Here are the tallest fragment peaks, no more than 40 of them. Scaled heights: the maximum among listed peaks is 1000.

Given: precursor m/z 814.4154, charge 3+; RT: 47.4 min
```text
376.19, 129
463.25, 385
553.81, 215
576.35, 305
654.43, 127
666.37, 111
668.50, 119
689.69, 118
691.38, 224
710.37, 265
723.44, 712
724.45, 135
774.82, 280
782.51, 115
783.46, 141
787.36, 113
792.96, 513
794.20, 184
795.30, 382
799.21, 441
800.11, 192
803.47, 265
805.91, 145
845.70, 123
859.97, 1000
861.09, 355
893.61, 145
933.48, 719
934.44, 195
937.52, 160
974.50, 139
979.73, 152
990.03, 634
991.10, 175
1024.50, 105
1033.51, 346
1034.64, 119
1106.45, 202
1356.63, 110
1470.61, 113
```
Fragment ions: 376.19 is y1; 463.25 is y2; 576.35 is y3; 723.44 is y4; 893.61 is y6; 668.50 is y10^2; 666.37 is b5; 1106.45 is b8; 553.81 is b8^2; 710.37 is b11^2; 774.82 is b12^2; 803.47 is b13^2; 859.97 is b14^2; 933.48 is b15^2; 990.03 is b16^2; 1033.51 is b17^2; 1024.50 is b17-H2O^2; 724.45 is y4 isotope
Best match: (tmt)-GHAGNPC(nem)DPTDEGIFISK(tmt)
Certainty: 99%
Other candidates: -
Modified residues: a TMT 6/10/11-plex tag on the N-terminus, N-ethylmaleimide on C7 and a TMT 6/10/11-plex tag on K18
Formula: C101[13C]8H167N25[15N]2O34S
Calculated monoisotopic mass: 2440.2099 Da
Backbone bonds with an ion: 9 of 17
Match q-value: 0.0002
Order taken from the database: G1-N5, P6-D8, P9-D11

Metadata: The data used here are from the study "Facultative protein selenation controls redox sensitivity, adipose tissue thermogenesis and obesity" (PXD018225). The sample material stems from Mus musculus. The proteins underwent trypsin digestion. Acquisition: CID on LTQ Orbitrap Velos. Fragment m/z values are accurate only to about 0.5.